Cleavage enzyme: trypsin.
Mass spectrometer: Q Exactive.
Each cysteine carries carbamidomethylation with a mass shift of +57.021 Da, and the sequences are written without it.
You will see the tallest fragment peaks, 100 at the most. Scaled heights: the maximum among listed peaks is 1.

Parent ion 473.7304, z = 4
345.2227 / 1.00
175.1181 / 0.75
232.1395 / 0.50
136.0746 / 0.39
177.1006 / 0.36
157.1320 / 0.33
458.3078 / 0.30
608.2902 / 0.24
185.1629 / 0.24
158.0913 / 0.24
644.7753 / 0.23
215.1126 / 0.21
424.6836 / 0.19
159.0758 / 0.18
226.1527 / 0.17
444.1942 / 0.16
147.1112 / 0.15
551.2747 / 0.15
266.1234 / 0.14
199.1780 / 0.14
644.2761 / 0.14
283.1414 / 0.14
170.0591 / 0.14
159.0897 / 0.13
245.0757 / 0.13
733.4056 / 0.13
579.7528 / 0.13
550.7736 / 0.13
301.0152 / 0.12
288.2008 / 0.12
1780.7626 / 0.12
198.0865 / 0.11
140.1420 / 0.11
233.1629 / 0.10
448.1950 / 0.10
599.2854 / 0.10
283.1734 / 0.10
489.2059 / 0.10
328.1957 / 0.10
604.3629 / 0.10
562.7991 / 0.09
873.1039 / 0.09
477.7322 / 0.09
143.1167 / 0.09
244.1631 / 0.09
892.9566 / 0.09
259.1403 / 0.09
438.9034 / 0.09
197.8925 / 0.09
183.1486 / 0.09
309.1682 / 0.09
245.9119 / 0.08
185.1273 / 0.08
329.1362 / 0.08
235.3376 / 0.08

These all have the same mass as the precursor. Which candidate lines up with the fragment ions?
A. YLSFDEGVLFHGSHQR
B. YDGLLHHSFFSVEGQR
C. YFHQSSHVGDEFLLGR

Final answer: C, YFHQSSHVGDEFLLGR.

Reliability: firm, 99%
Fragment matches: Imm-Y 136.0746, y(1)-NH3 158.0913, y(1) 175.1181, y(2)-NH3 215.1126, y(2) 232.1395, DE internal 245.0757, HQ internal 266.1234, a(2) 283.1414, y(3)-NH3 328.1957, y(3) 345.2227, b(7)++ 444.1942, b(3) 448.1950, y(4) 458.3078, y(10)-H2O++ 562.7991, b(10)++ 579.7528, b(11)++ 644.2761